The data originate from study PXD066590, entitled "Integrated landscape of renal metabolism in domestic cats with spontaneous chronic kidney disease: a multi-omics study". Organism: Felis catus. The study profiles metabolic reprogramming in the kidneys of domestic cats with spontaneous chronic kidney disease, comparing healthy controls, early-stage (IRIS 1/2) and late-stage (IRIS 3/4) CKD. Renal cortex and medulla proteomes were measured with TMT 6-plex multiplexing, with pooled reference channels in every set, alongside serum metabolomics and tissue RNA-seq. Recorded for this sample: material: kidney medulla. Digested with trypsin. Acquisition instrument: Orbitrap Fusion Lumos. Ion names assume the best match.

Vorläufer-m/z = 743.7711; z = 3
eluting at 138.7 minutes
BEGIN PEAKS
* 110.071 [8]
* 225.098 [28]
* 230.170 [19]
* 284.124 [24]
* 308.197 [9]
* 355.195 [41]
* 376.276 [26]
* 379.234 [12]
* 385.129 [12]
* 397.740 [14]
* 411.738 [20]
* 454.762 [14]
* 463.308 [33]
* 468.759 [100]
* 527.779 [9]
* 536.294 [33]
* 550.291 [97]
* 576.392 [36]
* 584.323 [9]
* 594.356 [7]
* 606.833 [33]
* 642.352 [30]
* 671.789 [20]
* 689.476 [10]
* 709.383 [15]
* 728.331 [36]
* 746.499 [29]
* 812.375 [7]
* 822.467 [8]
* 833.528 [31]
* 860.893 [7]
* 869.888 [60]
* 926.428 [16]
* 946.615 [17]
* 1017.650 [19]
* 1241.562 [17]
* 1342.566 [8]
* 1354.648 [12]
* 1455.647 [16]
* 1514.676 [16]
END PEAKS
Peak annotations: imm(H) 110.071, tag ion 230.170, b5^2 355.195, y1 376.276, b6^2 411.738, y2 463.308, b7^2 468.759, b8^2 550.291, y3 576.392, b4 594.356, b9^2 606.833, b10^2 642.352, y4 689.476, b5 709.383, y5 746.499, b6 822.467, y6 833.528, y7 946.615, y8 1017.650
Sequences that fit: {"(tmt)-VAGHDINYLALSGILSK(tmt)": "almost certain, 99%"}
Modifications: a TMT 6/10/11-plex tag on the N-terminus and a TMT 6/10/11-plex tag on K17
Formula: C96[13C]8H171N23[15N]2O28
Mass error: -0.9 ppm
Intensity explained: 60%
Bond coverage: 13 of 16
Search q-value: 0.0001
Species: Felis catus
Neutral mass: 2228.291 Da
Order taken from the database: V1-H4